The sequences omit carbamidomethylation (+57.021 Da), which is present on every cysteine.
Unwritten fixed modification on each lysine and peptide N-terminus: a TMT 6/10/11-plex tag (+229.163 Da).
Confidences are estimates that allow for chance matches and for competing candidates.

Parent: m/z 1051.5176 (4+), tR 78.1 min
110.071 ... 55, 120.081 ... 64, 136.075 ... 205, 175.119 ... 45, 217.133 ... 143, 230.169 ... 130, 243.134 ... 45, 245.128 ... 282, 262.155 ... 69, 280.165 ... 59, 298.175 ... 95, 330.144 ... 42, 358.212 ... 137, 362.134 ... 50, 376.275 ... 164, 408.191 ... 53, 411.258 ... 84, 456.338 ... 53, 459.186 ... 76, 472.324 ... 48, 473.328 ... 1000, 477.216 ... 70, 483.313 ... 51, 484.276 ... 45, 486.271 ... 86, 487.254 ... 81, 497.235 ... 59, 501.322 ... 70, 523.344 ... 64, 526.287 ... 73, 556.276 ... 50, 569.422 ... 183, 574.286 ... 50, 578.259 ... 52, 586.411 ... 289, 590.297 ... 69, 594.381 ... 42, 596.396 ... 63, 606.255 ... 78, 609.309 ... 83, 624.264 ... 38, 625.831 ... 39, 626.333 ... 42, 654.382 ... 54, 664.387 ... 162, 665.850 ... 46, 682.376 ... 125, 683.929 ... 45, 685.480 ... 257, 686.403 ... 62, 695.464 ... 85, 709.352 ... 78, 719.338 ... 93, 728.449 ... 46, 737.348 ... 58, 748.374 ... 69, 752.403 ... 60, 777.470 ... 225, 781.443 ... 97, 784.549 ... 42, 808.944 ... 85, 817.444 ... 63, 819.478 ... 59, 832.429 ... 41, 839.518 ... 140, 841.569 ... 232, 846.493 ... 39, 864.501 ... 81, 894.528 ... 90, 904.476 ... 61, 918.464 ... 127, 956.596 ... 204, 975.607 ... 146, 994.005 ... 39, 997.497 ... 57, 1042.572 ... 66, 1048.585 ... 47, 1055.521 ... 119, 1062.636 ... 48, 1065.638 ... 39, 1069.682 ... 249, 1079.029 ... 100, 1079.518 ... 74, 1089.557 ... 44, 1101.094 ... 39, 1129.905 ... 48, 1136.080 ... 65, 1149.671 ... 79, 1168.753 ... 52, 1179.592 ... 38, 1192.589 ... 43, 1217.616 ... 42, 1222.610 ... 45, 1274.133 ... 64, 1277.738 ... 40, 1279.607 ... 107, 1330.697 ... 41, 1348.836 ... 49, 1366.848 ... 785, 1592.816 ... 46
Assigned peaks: 175.12 [y1+ +R] | 918.46 [y9+] | 1055.52 [y10+ +H] | 1192.59 [y11+ +H] | 1279.61 [y12+ +S] | 1592.82 [y15+ +SLL] | 832.43 [y16++ +A] | 997.50 [y19++ +GCL] | 1079.03 [y20++ +Y] | 1222.61 [y23++ +SSL] | 501.32 [b3+ +ASL] | 664.39 [b4+ +Y] | 777.47 [b5+ +L] | 864.50 [b6+ +S] | 245.13 [y2-NH3+] | 486.27 [y5-NH3+] | 483.31 [b3-H2O+] | 846.49 [b6-H2O+] | 473.33 [a3+] | 110.07 [immonium H] | 136.08 [immonium Y] | 230.17 [cleaved tag]
Top candidate: ASLYLSTNNGNMYTSSLYGCLASLLSHHSAQELAGSR
ID confidence: 90%
Other candidates: -
Chemical formula: C177[13C]4H285N50[15N]O60S2; Precursor error: +1.2 ppm; Share of listed intensity explained: 31%; Backbone bonds with an ion: 14 of 36; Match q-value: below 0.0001; Source protein: Hydroxymethylglutaryl-CoA synthase, mitochondrial (Hmgcs2, P54869); Stretches of unproven order: A1-L3, T7-T14, S15-L17, G19-L21, S23-L25, S29-S36

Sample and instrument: Sample species: Mus musculus. The sample: strain: C57BL/6N; sex: male and female mixed in TMT set. Digest: trypsin. Acquired on Orbitrap Exploris 240 with HCD.